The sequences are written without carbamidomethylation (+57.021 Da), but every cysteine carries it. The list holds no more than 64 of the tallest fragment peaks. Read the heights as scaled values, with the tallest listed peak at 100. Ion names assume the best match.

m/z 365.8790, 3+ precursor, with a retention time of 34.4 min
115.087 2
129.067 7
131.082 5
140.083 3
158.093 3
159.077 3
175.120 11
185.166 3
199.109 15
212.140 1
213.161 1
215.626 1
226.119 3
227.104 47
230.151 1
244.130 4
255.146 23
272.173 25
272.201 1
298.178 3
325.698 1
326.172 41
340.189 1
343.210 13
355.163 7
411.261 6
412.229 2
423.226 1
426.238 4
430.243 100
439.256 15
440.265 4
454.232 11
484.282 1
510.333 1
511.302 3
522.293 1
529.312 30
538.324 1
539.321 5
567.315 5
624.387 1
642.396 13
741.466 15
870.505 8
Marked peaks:
175.12 → y1
272.17 → y2
343.21 → y3
430.24 → y4
215.63 → y4++
529.31 → y5
642.40 → y6
741.47 → y7
870.51 → y8
484.28 → y9++
129.07 → b2
226.12 → b3
355.16 → b4
454.23 → b5
567.32 → b6
158.09 → y1-NH3
255.15 → y2-NH3
412.23 → y4-H2O
511.30 → y5-H2O
624.39 → y6-H2O
426.24 → a5
539.32 → a6
131.08 → int SA-CO
159.08 → int SA
185.17 → int VL-CO
199.11 → int PE-CO
213.16 → int VL
227.10 → int PE
326.17 → int PEV
439.26 → int PEVL
538.32 → int PEVLV
Interpretation: GAPEVLVSAPR [99%]
Modified residues: none
Precursor mass error: +6.2 ppm
Protein match: Protein O-glucosyltransferase 3 (POGLUT3, Q7Z4H8)
Location: 21-31
Species: Homo sapiens
Precursor neutral mass: 1094.615 Da
Order taken from the database: G1-A2

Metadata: Sampled organism(s): Homo sapiens. Precursors were fragmented using HCD.